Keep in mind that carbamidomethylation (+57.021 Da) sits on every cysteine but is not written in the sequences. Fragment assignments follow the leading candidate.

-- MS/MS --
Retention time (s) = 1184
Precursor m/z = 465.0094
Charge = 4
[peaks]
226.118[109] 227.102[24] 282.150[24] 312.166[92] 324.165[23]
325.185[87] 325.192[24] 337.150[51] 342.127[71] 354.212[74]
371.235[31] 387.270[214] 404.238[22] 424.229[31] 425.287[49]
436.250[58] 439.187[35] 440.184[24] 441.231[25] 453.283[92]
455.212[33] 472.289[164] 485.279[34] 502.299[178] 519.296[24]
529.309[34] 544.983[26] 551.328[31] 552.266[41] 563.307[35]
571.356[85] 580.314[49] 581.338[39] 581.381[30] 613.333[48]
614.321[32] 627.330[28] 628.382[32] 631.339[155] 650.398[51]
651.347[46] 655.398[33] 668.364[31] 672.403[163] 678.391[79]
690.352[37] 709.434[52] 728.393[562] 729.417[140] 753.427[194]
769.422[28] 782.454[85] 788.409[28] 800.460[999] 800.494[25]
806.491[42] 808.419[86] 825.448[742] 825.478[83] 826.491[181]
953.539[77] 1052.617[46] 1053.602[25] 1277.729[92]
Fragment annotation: b(2) (227.10); b(5)-NH3(2+) (282.15); int(PQV) (325.19); int(PED) (342.13); int(PQK) (354.21); y(3) (387.27); int(KPQV) (453.28); int(PEDI) (455.21); y(4)-NH3 (485.28); y(4) (502.30); int(PPEDI) (552.27); b(5) (580.31); y(5)-H2O (613.33); y(5)-NH3 (614.32); y(5) (631.34); int(PQKPQV) (678.39); y(6) (728.39); b(7)-NH3 (788.41); y(7)-NH3 (808.42); y(7) (825.45); y(8) (953.54); y(9) (1052.62); y(11) (1277.73)
Best match: PEPQKPQVKPPEDIVR
Probability: 99%
Modified residues: none; Molecular formula: C83H137N23O25; Calculated monoisotopic mass: 1856.0156 Da; Intensity explained: 46%; Bonds covered: 9 of 15; Specificity: one end was not made by the enzyme

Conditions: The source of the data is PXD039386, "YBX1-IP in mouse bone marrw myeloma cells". The sample originates from Mus musculus. Proteins interacting with YBX1 were immunoprecipitated from total lysate of mouse bone marrow myeloma cells using a YBX1 antibody and identified by mass spectrometry. Recorded for this sample: material: bone marrow myeloma cells; treatment: immunoprecipitation with anti-YBX1 antibody; extract: YBX1 immunoprecipitate, in-gel trypsin digest. For digestion, trypsin was used. Setup: Q Exactive HF, CID.